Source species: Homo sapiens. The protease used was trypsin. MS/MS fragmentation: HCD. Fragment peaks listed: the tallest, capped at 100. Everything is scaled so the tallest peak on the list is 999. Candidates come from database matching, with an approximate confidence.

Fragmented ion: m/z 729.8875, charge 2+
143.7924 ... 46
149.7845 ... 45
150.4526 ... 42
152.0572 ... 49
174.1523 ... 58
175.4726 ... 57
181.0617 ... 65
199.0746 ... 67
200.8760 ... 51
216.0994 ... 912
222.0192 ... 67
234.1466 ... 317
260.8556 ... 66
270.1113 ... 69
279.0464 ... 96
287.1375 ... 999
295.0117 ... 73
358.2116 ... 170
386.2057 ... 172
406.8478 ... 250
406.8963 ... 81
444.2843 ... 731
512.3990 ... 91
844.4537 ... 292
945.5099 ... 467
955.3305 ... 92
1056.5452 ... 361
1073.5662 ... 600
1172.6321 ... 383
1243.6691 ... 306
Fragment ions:
ion	m/z
y2	234.1466
y4	444.2843
y8	844.4537
y9	945.5099
y10	1073.5662
y11	1172.6321
y12	1243.6691
b2	216.0994
b3	287.1375
b4	386.2057
y10-NH3	1056.5452
b2-NH3	199.0746
b3-NH3	270.1113
a4	358.2116
Sequence: SQAVQTNGTQPLSK (prob. 99%)
Mods: none | Calculated monoisotopic mass: 1457.7474 Da | Cleavages seen: 7 of 13 | Protein match: E3 ubiquitin-protein ligase RING2 (RNF2, Q99496) | Location: 2-15 | Precursor neutral mass: 1457.760 Da